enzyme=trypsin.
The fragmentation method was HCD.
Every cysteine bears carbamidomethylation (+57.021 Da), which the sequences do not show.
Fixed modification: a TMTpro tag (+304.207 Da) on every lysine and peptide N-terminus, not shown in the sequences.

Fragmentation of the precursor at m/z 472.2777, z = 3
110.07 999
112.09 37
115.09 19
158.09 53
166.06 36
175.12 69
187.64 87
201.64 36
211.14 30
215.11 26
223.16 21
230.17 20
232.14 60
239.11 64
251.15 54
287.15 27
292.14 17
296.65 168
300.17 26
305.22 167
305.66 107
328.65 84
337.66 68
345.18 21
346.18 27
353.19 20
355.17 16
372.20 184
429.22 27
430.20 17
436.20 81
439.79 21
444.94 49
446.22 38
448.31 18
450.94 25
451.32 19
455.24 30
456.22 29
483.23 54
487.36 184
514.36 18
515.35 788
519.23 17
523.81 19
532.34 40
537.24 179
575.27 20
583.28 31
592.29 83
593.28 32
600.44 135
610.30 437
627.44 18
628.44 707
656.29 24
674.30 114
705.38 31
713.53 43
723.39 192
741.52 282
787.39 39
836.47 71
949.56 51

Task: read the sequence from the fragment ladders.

The neutral mass of the precursor (m/z 472.2777, 3+) is 1413.811 Da.

With water plus a proton (19.018) as the starting point, the y ladder from the C-terminus reads:
y1 175.12: +156.10 = R
y2 232.14: +57.02 = G
y4 436.20: +204.06 = tentatively G + M(+15.99), order unknown
y5 537.24: +101.04 = T
y6 674.30: +137.06 = H
y7 787.39: +113.09 = L/I
From the final y ion to the full peptide (MH+): 627.43 = a gap that this step does not resolve

Here is the b series, read from the N-terminus and starting from a proton (1.007):
b2 515.35: +514.34 = tentatively L/I + P, after taking off the terminal +304.21, order unknown
b3 628.44: +113.09 = L/I
b4 741.52: +113.08 = L/I

Putting the steps together: [514.34 Da]LLHT[204.06 Da]GR. This is not a full sequence. Each L may be isoleucine.

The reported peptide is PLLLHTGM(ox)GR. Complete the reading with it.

514.34: (tmtpro)-PL, 514.344 by calculation
204.06: GM(ox), 204.057 by calculation
The peptide's calculated mass is 1413.809 Da.

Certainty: confident
Labelled peaks: y(1) (175.12), y(2) (232.14), y(4) (436.20), y(5) (537.24), y(6) (674.30), y(6)++ (337.66), y(7) (787.39), b(2) (515.35), b(3) (628.44), b(4) (741.52), b(5)++ (439.79), y(1)-NH3 (158.09), y(2)-NH3 (215.11), y(4)-CH4SO (372.20), y(5)-H2O (519.23), y(6)-CH4SO (610.30), y(6)-H2O (656.29), y(6)-CH4SO++ (305.66), y(6)-H2O++ (328.65), y(7)-CH4SO (723.39), y(8)-CH4SO (836.47), y(9)-CH4SO (949.56), a(2) (487.36), a(3) (600.44), a(4) (713.53), prec-CH4SO+++ (450.94), internal-LH-CO (223.16), internal-HT (239.11), internal-LH (251.15), immonium H (110.07), immonium R-NH3 (112.09), tag ion (305.22)